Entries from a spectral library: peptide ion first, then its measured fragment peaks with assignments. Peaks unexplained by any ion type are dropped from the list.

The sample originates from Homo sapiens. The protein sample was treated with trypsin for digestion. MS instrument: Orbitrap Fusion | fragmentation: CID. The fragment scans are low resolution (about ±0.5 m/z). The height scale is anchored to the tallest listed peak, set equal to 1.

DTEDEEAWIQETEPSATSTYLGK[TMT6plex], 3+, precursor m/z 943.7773
376.2  0.19 <y1>
433.3  0.70 <y2>
546.3  0.53 <y3>
627.5  1.00 <y10^2+>
691.7  0.21 <y11^2+>
709.4  0.21 <y4>
790.2  0.24 <b7>
807.1  0.29 <y13^2+>
870.8  0.34 <y14^2+>
897.5  0.15 <y6>
927.7  0.86 <y15^2+>
976.3  0.36 <b8>
977.2  0.22 <b8 13C>
1021.0  0.37 <y16^2+>
1056.3  0.23 <y17^2+>
1089.4  0.54 <b9>
1090.4  0.27 <b9 13C>
1133.6  0.36 <b20-H2O^2+>
1142.7  0.22 <b20^2+>
1190.2  0.17 <b21-H2O^2+>
1198.9  0.21 <b21^2+>
1217.4  0.18 <b10>
1218.5  0.15 <b10 13C>
1447.6  0.24 <b12>
1576.5  0.48 <b13>
1577.5  0.25 <b13 13C>
Probability correct: 0.99

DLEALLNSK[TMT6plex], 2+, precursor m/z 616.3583
201.1  0.02 <a2>
229.1  0.02 <b2>
358.1  0.04 <b3>
376.2  0.34 <y1>
429.1  0.10 <b4>
463.3  0.29 <y2>
502.3  0.06 <y7^2+>
514.3  0.04 <a5>
524.2  0.04 <b5-H2O>
542.2  0.40 <b5>
543.2  0.03 <b5 13C>
560.3  0.07 <y3-NH3>
577.3  0.54 <y3>
578.2  0.03 <y3 13C>
607.6  1.00 <prec-H2O^2+>
637.3  0.03 <b6-H2O>
655.3  0.51 <b6>
656.3  0.04 <b6 13C>
672.3  0.02 <y4-H2O>
673.3  0.06 <y4-NH3>
690.4  0.37 <y4>
691.3  0.03 <y4 13C>
752.3  0.04 <b7-NH3>
769.3  0.15 <b7>
803.4  0.11 <y5>
838.4  0.02 <b8-H2O>
839.4  0.03 <b8-NH3>
856.4  0.24 <b8>
857.3  0.02 <b8 13C>
874.5  0.07 <y6>
Probability correct: 0.99